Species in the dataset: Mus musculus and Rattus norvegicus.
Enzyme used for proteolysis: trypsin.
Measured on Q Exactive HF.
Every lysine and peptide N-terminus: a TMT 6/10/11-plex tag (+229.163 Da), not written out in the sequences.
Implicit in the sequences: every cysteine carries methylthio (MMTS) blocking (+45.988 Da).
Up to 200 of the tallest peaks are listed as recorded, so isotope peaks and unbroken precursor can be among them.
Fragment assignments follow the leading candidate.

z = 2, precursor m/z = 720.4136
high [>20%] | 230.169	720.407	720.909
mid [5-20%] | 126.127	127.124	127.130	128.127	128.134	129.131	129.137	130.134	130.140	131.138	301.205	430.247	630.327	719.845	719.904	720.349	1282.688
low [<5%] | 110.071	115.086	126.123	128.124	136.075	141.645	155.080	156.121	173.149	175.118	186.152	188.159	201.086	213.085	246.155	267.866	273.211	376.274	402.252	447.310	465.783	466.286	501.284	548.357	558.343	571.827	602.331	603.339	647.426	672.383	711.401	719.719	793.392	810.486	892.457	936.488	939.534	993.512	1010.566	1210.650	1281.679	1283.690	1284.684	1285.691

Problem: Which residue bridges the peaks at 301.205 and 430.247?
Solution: The separation is 129.042, consistent with glutamate (E) at residue mass 129.043.

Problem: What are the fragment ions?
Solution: 376.274 y1, 447.310 y2, 548.357 y3, 647.426 y4, 810.486 y5, 939.534 y6, 1010.566 y7, 301.205 b1, 430.247 b2, 501.284 b3, 630.327 b4, 793.392 b5, 892.457 b6, 993.512 b7, 273.211 a1, 402.252 a2, 602.331 a4, 711.401 prec-H2O++, 720.407 prec++, 201.086 EA internal, 136.075 imm Y, 230.169 tag ion, 126.123 reporter, 126.127 reporter, 127.124 reporter, 127.130 reporter, 128.124 reporter, 128.127 reporter, 128.134 reporter, 129.131 reporter, 129.137 reporter, 130.134 reporter, 130.140 reporter, 131.138 reporter, 603.339 a4 M+1, 720.909 prec++ M+1

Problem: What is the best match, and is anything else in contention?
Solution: AEAEYVTAK
Match confidence: 90%

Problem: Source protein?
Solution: RAB6-interacting golgin (Gorab, B1H222, Rattus norvegicus), residues 227 to 235.

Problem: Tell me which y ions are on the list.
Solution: y1, y2, y3, y4, y5, y6 and y7.